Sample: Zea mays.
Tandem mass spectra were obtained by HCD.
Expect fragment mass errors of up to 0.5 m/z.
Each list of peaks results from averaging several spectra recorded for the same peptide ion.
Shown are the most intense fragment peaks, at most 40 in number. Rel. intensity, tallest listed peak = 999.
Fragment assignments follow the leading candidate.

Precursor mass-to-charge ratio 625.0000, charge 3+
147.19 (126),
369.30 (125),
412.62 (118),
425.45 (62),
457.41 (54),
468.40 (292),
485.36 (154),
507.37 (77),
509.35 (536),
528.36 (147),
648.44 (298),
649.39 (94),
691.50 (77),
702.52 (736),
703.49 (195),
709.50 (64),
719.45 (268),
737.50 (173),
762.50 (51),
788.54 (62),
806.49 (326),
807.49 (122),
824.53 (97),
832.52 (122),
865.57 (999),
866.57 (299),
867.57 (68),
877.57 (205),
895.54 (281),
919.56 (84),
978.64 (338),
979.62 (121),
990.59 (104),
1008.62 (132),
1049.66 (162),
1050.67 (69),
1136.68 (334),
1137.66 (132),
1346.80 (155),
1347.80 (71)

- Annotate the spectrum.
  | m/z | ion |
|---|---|
| 147.19 | y(1) +K |
| 468.40 | y(4) +HLA |
| 702.52 | y(6) +YA |
| 865.57 | y(7) +Y |
| 978.64 | y(8) +L |
| 1049.66 | y(9) +A |
| 1136.68 | y(10) +S |
| 1346.80 | y(12) +PL |
| 788.54 | y(14)(2+) +QT |
| 737.50 | b(7) |
| 369.30 | b(7)(2+) |
| 824.53 | b(8) +S |
| 412.62 | b(8)(2+) |
| 895.54 | b(9) +A |
| 1008.62 | b(10) +L |
| 509.35 | b(5)-H2O |
| 719.45 | b(7)-H2O |
| 806.49 | b(8)-H2O |
| 877.57 | b(9)-H2O |
| 990.59 | b(10)-H2O |
| 709.50 | a(7) |
| 807.49 | b(8)-H2O 13C |
| 866.57 | y(7) 13C |
| 979.62 | y(8) 13C |
| 1050.67 | y(9) 13C |
| 1137.66 | y(10) 13C |
| 1347.80 | y(12) 13C |

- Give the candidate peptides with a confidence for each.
  * PAEQTPLSALYYAHLAK (99%)

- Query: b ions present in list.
  b7, b8, b9 and b10.

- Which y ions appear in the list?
  y1, y4, y6, y7, y8, y9, y10, y12 and y14.

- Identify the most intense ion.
  At m/z 865.57: y(7), corresponding to the last 7 residues (YYAHLAK), charge 1+.

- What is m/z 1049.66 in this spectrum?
  m/z 1049.66 represents y(9), namely the last 9 residues (ALYYAHLAK), charge 1+.